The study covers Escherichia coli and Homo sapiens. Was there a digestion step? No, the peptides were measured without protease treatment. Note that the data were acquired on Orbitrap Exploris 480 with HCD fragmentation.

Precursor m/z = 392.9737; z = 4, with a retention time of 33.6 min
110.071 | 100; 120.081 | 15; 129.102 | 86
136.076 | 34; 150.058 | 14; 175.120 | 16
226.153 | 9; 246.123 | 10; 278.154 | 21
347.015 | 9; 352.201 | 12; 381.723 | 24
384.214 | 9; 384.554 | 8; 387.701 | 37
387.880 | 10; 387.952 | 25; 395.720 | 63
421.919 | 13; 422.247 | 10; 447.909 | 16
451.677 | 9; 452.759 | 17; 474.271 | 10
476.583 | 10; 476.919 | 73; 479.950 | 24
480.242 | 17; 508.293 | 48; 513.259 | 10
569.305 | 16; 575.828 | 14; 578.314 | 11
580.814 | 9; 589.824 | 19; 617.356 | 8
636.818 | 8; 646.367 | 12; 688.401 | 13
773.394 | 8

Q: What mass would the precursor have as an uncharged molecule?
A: Mass (neutral) 1567.866 Da, computed as (m/z − 1.00728) × 4.

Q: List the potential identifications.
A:
* NRRYLSPKYIKM (prob. 99%)

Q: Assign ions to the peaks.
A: 150.058 = y1 +M; 278.154 = y2 +K; 352.201 = b5++; 395.720 = b6++ +S; 508.293 = b8++ +PK; 589.824 = b9++ +Y; 646.367 = b10++ +I; 580.814 = b9-H2O++; 136.076 = immonium Y

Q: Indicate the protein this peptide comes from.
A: Eukaryotic initiation factor 4A-I (EIF4A1, P60842, Homo sapiens), residues 167 to 178.

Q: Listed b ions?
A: b5, b6, b8, b9 and b10.

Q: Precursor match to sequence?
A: Error 0.0 ppm vs. calculated m/z 392.9737.